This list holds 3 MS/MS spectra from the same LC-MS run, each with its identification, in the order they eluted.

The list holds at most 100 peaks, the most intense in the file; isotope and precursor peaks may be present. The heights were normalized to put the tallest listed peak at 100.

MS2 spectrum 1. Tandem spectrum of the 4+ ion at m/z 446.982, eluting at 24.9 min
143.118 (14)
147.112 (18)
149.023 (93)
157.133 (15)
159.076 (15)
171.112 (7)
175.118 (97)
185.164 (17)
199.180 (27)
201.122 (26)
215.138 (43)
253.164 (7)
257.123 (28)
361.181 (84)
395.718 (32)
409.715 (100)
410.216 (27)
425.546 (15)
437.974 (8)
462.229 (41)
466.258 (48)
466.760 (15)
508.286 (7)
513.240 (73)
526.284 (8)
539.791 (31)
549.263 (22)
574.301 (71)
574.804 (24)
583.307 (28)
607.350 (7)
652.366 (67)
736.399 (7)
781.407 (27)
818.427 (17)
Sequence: IRPGQEHIFSASTGER (0.99)
Backbone bonds with an ion: 8 of 15
Neutral mass: 1783.899 Da
Peaks accounted for: 159.076 = int. SA, 175.118 = y1, 253.164 = b2-NH3, 361.181 = y3, 409.715 = b7^2+, 410.216 = b7^2+ M+1, 462.229 = y4, 466.258 = b8^2+, 466.760 = b8^2+ M+1, 539.791 = b9^2+, 549.263 = y5, 574.301 = b10-H2O^2+, 574.804 = b10-H2O^2+ M+1, 583.307 = b10^2+, 818.427 = b7

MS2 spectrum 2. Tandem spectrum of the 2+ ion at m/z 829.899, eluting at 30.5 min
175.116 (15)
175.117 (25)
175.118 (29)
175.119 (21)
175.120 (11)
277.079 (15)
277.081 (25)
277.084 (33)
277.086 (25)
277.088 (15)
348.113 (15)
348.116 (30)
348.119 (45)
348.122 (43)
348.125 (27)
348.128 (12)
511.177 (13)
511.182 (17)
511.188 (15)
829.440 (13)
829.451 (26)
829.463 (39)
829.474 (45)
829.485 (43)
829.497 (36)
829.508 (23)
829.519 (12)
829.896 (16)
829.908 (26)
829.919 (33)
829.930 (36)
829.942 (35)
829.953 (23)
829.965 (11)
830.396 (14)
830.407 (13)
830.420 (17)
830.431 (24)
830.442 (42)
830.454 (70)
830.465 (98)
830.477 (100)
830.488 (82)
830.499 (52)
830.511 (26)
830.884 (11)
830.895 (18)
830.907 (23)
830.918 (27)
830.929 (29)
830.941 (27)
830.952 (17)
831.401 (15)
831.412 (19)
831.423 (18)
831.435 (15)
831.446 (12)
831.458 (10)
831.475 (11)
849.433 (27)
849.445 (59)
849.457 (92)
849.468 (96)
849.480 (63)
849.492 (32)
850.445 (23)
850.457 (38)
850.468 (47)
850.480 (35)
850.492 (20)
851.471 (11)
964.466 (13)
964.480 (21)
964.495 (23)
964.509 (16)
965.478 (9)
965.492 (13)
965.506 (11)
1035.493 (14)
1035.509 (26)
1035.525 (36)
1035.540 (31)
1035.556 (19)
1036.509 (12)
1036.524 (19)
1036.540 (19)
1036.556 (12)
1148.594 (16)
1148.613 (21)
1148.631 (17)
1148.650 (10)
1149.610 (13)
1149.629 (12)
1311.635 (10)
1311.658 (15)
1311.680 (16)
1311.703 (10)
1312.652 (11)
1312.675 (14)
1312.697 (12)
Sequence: M[Oxidation]EAYLADPAGAAHVAR (0.90)
Backbone bonds with an ion: 7 of 15
Neutral mass: 1657.783 Da
Peaks accounted for: 175.119 = y1, 277.086 = b2, 348.122 = b3, 511.188 = b4, 829.896 = precursor^2+, 849.468 = y9, 964.495 = y10, 965.492 = y10 M+1, 1035.540 = y11, 1148.613 = y12, 1149.610 = y12 M+1, 1311.680 = y13, 1312.675 = y13 M+1

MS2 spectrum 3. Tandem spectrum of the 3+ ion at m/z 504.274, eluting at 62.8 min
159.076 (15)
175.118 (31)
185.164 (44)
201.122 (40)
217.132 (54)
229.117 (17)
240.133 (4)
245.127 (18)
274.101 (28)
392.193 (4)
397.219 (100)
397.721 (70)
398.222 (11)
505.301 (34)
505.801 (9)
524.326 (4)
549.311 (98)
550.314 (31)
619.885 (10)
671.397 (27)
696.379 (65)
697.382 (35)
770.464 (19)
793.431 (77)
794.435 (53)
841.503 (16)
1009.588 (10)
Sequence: TGDIDPAAVFHLVR (0.99)
Backbone bonds with an ion: 8 of 13
Neutral mass: 1509.800 Da
Peaks accounted for: 159.076 = b2, 175.118 = y1, 240.133 = int. PAA, 274.101 = b3, 524.326 = y4, 671.397 = y5, 696.379 = y13-H2O^2+, 770.464 = y6, 841.503 = y7, 1009.588 = y9

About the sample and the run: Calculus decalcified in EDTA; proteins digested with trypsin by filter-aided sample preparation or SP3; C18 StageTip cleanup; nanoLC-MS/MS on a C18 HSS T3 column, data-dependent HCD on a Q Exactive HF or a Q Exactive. Digestion: trypsin. Analysis was carried out on Q Exactive HF.